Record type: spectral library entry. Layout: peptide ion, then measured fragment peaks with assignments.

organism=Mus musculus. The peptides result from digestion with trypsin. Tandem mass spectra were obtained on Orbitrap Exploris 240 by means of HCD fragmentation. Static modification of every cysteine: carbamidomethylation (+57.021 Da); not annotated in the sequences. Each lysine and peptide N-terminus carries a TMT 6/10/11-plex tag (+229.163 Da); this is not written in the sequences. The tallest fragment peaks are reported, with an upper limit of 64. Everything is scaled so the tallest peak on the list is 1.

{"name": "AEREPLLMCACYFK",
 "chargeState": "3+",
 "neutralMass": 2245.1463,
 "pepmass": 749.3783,
 "mz": [110.07, 120.08, 133.04, 136.07, 228.11, 230.17, 248.18, 293.67, 301.20, 358.19, 372.24, 376.27, 449.26, 463.26, 471.34, 485.32, 492.27, 499.34, 505.81, 519.80, 523.34, 539.33, 541.80, 556.36, 583.30, 585.32, 612.42, 623.33, 627.39, 651.34, 657.84, 658.35, 658.40, 665.33, 686.40, 698.36, 703.35, 703.85, 721.48, 735.36, 743.42, 753.39, 766.87, 769.47, 772.74, 780.87, 800.47, 846.42, 871.51, 908.49, 917.46, 925.52, 942.54, 1010.60, 1013.58, 1021.57, 1038.60, 1044.50, 1045.00, 1077.49, 1126.66, 1169.64, 1372.70, 1532.74],
 "intensity": [0.541, 0.424, 0.328, 0.284, 0.181, 1.000, 0.622, 0.182, 0.151, 0.105, 0.156, 0.752, 0.177, 0.169, 0.135, 0.148, 0.192, 0.356, 0.158, 0.310, 0.534, 0.106, 0.154, 0.146, 0.248, 0.184, 0.628, 0.124, 0.118, 0.316, 0.134, 0.162, 0.136, 0.304, 0.439, 0.276, 0.117, 0.142, 0.294, 0.161, 0.130, 0.105, 0.323, 0.128, 0.131, 0.182, 0.165, 0.404, 0.111, 0.270, 0.284, 0.142, 0.175, 0.136, 0.313, 0.154, 0.137, 0.122, 0.237, 0.208, 0.119, 0.128, 0.111, 0.145],
 "assignment": ["", "Imm-F", "Imm-C(cam)", "Imm-Y", "", "intact tag", "", "b3^2", "b1", "b4^2", "", "y1", "", "b6^2", "", "", "", "", "", "b7^2", "y2", "", "", "", "", "b8^2", "", "", "", "", "", "", "", "b9^2", "y3", "b4-17", "", "", "", "", "", "", "", "", "", "b11^2", "", "y4", "", "b6-17", "y5", "b6", "", "a7", "", "b7-17", "b7", "", "", "y6", "", "b8", "", ""]}
Confidence: 99%

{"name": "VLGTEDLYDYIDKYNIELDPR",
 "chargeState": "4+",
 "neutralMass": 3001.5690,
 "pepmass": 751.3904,
 "mz": [120.08, 133.04, 136.07, 140.08, 158.09, 159.09, 175.12, 197.13, 201.12, 227.06, 228.10, 229.11, 230.17, 249.16, 255.14, 272.17, 272.18, 279.09, 329.23, 356.21, 376.27, 442.32, 447.31, 473.29, 473.32, 499.34, 501.28, 504.33, 570.37, 582.37, 586.37, 600.38, 629.32, 657.37, 674.34, 676.37, 699.91, 700.41, 729.42, 746.39, 749.43, 756.45, 756.95, 770.45, 812.99, 826.44, 843.44, 844.45, 848.01, 856.44, 864.45, 897.54, 918.45, 929.54, 957.53, 1023.50, 1105.59, 1220.62, 1221.62, 1235.61, 1334.69, 1497.77, 1611.79, 1612.79],
 "intensity": [0.070, 0.025, 0.485, 0.034, 0.032, 0.075, 0.181, 0.025, 0.028, 0.029, 0.033, 0.030, 0.206, 0.029, 0.077, 1.000, 0.030, 0.042, 0.096, 0.029, 0.149, 0.118, 0.049, 0.031, 0.027, 0.079, 0.026, 0.034, 0.027, 0.035, 0.034, 0.108, 0.037, 0.039, 0.032, 0.043, 0.032, 0.039, 0.092, 0.031, 0.041, 0.031, 0.057, 0.030, 0.044, 0.028, 0.026, 0.637, 0.025, 0.031, 0.037, 0.026, 0.027, 0.027, 0.158, 0.027, 0.066, 0.044, 0.046, 0.091, 0.025, 0.029, 0.035, 0.045],
 "assignment": ["", "", "Imm-Y", "", "y1-17", "", "y1", "", "DL-28 internal", "", "", "DL internal", "intact tag", "", "y2-17", "y2", "", "YD internal", "b1", "IEL internal", "", "b2", "", "DK internal", "", "b3", "", "", "", "b4-18", "IDK internal", "b4", "y5", "", "", "", "", "", "b5", "y10^2", "YIDK internal", "", "", "", "", "b6-18", "", "b6", "", "y7", "", "", "", "a7", "b7", "y14^2", "", "", "", "b9", "", "", "", ""]}
Confidence: 99%